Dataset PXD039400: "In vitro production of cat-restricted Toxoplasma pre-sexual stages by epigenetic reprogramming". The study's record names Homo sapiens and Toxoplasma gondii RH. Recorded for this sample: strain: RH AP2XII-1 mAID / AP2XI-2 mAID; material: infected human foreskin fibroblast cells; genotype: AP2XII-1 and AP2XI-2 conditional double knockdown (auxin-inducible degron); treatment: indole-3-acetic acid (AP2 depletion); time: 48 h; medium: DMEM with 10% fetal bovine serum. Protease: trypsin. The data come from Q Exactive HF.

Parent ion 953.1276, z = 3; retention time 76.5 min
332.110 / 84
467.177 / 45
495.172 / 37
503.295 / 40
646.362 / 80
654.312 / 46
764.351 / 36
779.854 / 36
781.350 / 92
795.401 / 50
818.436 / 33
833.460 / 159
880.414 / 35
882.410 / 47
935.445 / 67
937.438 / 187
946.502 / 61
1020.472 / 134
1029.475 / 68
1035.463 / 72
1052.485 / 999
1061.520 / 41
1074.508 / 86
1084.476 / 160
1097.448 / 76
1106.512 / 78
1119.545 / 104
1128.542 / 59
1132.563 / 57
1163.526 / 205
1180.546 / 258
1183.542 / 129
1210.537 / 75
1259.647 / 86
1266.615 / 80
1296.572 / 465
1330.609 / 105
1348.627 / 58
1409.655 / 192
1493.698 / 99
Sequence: KVIM[Oxidation]SAPPKDDTPMFVM[Oxidation]GVNNDQYK - fairly high
Mods: oxidation on M4 and oxidation on M17
Precursor mass error: +4.0 ppm
Bond coverage: 8 of 24
Neutral mass: 2856.361 Da
Ions assigned: {"646.362": "b6", "779.854": "y13²⁺", "781.350": "y6", "880.414": "y7", "937.438": "y8", "1020.472": "y9-CH4SO", "1074.508": "y19-CH4SO²⁺", "1084.476": "y9", "1106.512": "y19²⁺", "1119.545": "y10-CH4SO", "1183.542": "y10", "1266.615": "y11-CH4SO", "1330.609": "y11"}
Probable co-eluting peptide: LEGLGSSEADQDGLASTVR (2+), giving y8 818.436, y9 946.502, y10 1061.520, y11 1132.563, y13 1348.627